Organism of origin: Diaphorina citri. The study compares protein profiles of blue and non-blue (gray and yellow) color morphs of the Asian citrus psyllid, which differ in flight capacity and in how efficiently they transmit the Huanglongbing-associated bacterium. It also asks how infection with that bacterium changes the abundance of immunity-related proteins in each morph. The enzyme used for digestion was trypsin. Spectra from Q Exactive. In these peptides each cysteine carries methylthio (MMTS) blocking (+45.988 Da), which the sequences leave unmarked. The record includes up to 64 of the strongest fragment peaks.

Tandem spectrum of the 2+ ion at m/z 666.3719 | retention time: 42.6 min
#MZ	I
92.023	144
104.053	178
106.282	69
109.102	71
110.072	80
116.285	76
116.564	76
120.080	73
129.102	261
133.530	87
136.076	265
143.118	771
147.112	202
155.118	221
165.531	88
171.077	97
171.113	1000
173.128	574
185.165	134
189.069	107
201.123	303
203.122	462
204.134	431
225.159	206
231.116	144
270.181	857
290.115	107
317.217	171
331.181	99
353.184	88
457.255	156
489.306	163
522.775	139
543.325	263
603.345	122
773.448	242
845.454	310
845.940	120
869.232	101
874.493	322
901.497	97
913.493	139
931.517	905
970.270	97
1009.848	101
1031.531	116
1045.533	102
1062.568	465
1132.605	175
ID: GIVMGTGLNTAIGK 0.99
Mass error: +1.0 ppm
Share of listed intensity explained: 63%
Cleavages seen: 10 of 13
From protein: Calcium-transporting ATPase sarcoplasmic/endoplasmic reticulum type (LOC103514384, A0A3Q0J8X5)
Residues whose order the peaks leave open: G1-I2, G7-L8, T10-A11
Matched peaks:
104.053	immonium M
129.102	y1-H2O
143.118	a2
147.112	y1
171.113	b2
189.069	int(MG)
203.122	int(VM-CO)
204.134	y2
231.116	int(VM)
270.181	b3
290.115	int(MGT)
317.217	y3
457.255	y10-H2O++
489.306	y5
522.775	y11-H2O++
603.345	y6
773.448	y8
874.493	y9
931.517	y10
1045.533	y11-NH3
1062.568	y11